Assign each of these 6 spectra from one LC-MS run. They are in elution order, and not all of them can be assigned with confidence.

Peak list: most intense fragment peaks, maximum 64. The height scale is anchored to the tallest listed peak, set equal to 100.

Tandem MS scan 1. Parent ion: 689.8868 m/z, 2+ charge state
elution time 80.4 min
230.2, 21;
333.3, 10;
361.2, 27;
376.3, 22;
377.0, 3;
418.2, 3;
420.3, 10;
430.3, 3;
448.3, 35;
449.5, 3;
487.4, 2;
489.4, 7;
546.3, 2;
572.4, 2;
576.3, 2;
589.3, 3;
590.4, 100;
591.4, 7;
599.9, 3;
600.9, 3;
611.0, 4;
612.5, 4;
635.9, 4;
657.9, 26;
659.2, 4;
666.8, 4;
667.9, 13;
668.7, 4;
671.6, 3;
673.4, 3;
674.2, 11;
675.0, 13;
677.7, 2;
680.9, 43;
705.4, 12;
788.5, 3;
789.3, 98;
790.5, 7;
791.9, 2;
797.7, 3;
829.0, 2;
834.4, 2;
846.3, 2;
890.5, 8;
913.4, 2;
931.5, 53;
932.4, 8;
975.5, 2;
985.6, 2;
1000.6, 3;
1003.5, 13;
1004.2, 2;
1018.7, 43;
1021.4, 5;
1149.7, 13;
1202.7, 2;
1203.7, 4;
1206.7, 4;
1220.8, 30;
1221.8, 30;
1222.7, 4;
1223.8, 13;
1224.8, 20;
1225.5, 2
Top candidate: [+229.1629]-MSPEDTLK[+229.1629] [99%]
Chemical formula: C54[13C]8H105N11[15N]2O19S | Theoretical neutral mass: 1377.7579 Da
Explained peaks: 376.3 -> y1; 489.4 -> y2; 590.4 -> y3; 705.4 -> y4; 834.4 -> y5; 931.5 -> y6; 1018.7 -> y7; 361.2 -> b1; 448.3 -> b2; 674.2 -> b4; 789.3 -> b5; 890.5 -> b6; 1003.5 -> b7; 572.4 -> y3-18; 913.4 -> y6-18; 1000.6 -> y7-18; 430.3 -> b2-18; 985.6 -> b7-18; 333.3 -> a1; 420.3 -> a2; 975.5 -> a7; 680.9 -> prec-18^2; 449.5 -> b2+i; 591.4 -> y3+i; 790.5 -> b5+i; 932.4 -> y6+i

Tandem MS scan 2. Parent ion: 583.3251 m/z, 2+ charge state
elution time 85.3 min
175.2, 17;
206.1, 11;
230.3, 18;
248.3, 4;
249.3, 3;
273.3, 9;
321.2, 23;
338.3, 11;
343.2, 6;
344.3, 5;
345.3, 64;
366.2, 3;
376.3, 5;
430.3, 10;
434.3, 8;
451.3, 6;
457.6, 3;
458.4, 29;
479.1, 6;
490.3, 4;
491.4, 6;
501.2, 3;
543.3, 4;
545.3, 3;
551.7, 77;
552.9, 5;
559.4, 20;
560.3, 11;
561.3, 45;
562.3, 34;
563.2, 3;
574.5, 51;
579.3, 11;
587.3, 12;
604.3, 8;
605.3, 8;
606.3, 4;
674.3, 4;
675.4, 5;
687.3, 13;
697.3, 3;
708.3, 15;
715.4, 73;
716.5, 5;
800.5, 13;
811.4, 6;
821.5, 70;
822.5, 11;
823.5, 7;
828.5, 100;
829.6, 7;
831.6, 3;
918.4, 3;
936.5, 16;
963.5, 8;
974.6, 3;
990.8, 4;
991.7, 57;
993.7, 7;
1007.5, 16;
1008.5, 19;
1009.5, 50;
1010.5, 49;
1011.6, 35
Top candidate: [+229.1629]-DLEQLYR [99%]
Chemical formula: C49[13C]4H85N12[15N]O16 | Theoretical neutral mass: 1164.6342 Da
Explained peaks: 175.2 -> y1; 338.3 -> y2; 451.3 -> y3; 579.3 -> y4; 708.3 -> y5; 821.5 -> y6; 345.3 -> b1; 458.4 -> b2; 587.3 -> b3; 715.4 -> b4; 828.5 -> b5; 321.2 -> y2-17; 434.3 -> y3-17; 811.4 -> b5-17; 974.6 -> b6-17; 430.3 -> a2; 559.4 -> a3; 800.5 -> a5; 574.5 -> prec-18^2; 716.5 -> b4+i; 822.5 -> y6+i; 829.6 -> b5+i

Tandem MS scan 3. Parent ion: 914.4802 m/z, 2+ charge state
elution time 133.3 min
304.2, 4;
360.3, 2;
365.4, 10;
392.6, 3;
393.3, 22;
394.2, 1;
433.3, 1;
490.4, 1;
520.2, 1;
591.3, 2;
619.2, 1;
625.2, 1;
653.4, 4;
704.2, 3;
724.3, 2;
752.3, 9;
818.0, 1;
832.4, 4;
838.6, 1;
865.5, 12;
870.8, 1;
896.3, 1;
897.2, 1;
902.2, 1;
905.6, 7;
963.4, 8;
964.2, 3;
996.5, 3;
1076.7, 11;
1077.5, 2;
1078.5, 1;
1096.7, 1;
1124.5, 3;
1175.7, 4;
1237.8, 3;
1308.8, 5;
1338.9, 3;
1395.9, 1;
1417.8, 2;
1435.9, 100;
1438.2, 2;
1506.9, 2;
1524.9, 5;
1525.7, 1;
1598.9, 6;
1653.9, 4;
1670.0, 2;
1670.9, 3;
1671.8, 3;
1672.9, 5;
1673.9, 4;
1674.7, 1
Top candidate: [+229.1629]-YPYVIMQLASEER [99%]
Chemical formula: C80[13C]4H131N18[15N]O24S | Theoretical neutral mass: 1826.9440 Da
Explained peaks: 304.2 -> y2; 433.3 -> y3; 591.3 -> y5; 704.2 -> y6; 832.4 -> y7; 963.4 -> y8; 1076.7 -> y9; 1175.7 -> y10; 1338.9 -> y11; 1435.9 -> y12; 393.3 -> b1; 653.4 -> b3; 752.3 -> b4; 865.5 -> b5; 996.5 -> b6; 1124.5 -> b7; 1237.8 -> b8; 1308.8 -> b9; 1395.9 -> b10; 1524.9 -> b11; 1653.9 -> b12; 1506.9 -> b11-18; 365.4 -> a1; 905.6 -> prec-18^2; 394.2 -> b1+i; 964.2 -> y8+i; 1077.5 -> y9+i; 1525.7 -> b11+i

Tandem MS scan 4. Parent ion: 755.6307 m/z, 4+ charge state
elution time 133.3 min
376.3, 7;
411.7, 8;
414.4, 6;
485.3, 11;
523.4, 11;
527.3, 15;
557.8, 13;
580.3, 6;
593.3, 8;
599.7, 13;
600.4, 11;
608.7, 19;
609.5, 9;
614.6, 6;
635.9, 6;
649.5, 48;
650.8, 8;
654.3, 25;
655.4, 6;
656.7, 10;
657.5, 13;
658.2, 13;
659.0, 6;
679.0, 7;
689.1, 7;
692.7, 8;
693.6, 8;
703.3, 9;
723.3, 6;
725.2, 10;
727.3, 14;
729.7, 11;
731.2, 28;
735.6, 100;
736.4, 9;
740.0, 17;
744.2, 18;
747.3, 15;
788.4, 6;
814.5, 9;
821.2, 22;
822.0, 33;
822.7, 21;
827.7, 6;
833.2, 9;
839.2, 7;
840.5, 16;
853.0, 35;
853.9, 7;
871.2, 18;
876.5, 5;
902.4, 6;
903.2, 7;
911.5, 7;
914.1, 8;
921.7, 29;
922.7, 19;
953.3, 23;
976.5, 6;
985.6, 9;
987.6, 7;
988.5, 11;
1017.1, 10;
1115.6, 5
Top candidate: [+229.1629]-GFGYVSFQTVEQAQAAM[+15.9949]QAMNGVAIR [55%] or [+229.1629]-GFGYVSFQTVEQAQAAMQAM[+15.9949]NGVAIR [35%]
Explained peaks under the best match: 689.1 -> y13^2; 788.4 -> y15^2; 853.0 -> y16^2; 902.4 -> y17^2; 953.3 -> y18^2; 1017.1 -> y19^2; 654.3 -> b4; 840.5 -> b6; 987.6 -> b7; 1115.6 -> b8; 822.0 -> b13^2; 814.5 -> y8-17; 735.6 -> b5-18; 655.4 -> b4+i

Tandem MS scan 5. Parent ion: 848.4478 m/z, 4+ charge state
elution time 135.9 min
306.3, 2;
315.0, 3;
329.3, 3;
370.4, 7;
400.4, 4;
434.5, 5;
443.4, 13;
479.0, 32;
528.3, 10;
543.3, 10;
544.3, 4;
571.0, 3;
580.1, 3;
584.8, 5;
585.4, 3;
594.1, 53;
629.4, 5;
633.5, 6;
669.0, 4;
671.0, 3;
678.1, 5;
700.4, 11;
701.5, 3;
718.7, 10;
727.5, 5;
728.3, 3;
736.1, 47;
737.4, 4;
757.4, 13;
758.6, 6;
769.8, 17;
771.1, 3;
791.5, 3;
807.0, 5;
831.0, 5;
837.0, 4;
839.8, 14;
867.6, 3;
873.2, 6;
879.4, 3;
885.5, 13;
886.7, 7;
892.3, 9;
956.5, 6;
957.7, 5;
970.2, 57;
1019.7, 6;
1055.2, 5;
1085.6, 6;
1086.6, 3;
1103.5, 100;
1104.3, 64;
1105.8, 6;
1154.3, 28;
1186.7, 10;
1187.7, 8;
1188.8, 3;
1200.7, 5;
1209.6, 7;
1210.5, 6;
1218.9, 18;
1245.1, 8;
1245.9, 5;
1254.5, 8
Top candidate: [+229.1629]-VAQTQQAETPAVPLNLHSFQWDPDLTVR [90%]
Chemical formula: C149[13C]4H237N40[15N]O46 | Theoretical neutral mass: 3389.7571 Da
Explained peaks: 700.4 -> y6; 1103.5 -> y19^2; 736.1 -> y19^3; 769.8 -> y20^3; 329.3 -> b1; 400.4 -> b2; 528.3 -> b3; 629.4 -> b4; 757.4 -> b5; 885.5 -> b6; 443.4 -> b6^2; 956.5 -> b7; 479.0 -> b7^2; 1085.6 -> b8; 543.3 -> b8^2; 594.1 -> b9^2; 867.6 -> b6-18; 1186.7 -> b9 or b20-18^2; 1245.1 -> y22-17^2 or y22-18^2; 701.5 -> y6+i; 1086.6 -> b8+i

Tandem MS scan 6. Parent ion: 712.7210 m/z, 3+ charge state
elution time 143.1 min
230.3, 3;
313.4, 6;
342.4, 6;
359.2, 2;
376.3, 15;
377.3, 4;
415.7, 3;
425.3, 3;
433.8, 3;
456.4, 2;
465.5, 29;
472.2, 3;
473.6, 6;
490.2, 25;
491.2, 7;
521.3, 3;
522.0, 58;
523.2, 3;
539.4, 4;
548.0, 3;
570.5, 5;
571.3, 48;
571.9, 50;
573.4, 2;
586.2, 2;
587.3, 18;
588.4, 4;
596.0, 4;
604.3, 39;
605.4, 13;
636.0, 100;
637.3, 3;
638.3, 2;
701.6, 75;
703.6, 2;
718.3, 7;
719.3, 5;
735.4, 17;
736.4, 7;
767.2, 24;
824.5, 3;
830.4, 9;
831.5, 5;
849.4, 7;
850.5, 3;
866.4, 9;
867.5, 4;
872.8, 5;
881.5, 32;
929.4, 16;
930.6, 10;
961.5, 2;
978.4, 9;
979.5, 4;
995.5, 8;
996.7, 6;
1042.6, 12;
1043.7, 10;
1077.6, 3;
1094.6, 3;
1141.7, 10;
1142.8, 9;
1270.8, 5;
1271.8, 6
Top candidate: [+229.1629]-EITEQVLVEMMNNK[+229.1629] [99%]
Chemical formula: C86[13C]8H160N20[15N]2O29S2 | Theoretical neutral mass: 2135.1372 Da
Explained peaks: 376.3 -> y1; 490.2 -> y2; 604.3 -> y3; 735.4 -> y4; 866.4 -> y5; 433.8 -> y5^2; 995.5 -> y6; 1094.6 -> y7; 548.0 -> y7^2; 359.2 -> b1; 472.2 -> b2; 573.4 -> b3; 830.4 -> b5; 929.4 -> b6; 465.5 -> b6^2; 1042.6 -> b7; 522.0 -> b7^2; 1141.7 -> b8; 571.3 -> b8^2; 1270.8 -> b9; 636.0 -> b9^2; 701.6 -> b10^2; 767.2 -> b11^2; 587.3 -> y3-17; 849.4 -> y5-17; 978.4 -> y6-17; 377.3 -> y1+i; 491.2 -> y2+i; 588.4 -> y3-17+i; 605.4 -> y3+i; 736.4 -> y4+i; 831.5 -> b5+i; 850.5 -> y5-17+i; 867.5 -> y5+i; 930.6 -> b6+i; 979.5 -> y6-17+i; 996.7 -> y6+i

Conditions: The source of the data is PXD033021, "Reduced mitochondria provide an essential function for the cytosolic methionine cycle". The biological source of the sample is Paratrimastix pyriformis. Sample details: material: cells; tmt channels: differential centrifugation subcellular fractions (LOPIT). Digestion of the proteins employed trypsin. How were the spectra acquired? On Orbitrap Fusion, using CID. Low-resolution MS/MS; allow 0.5 m/z on fragment masses.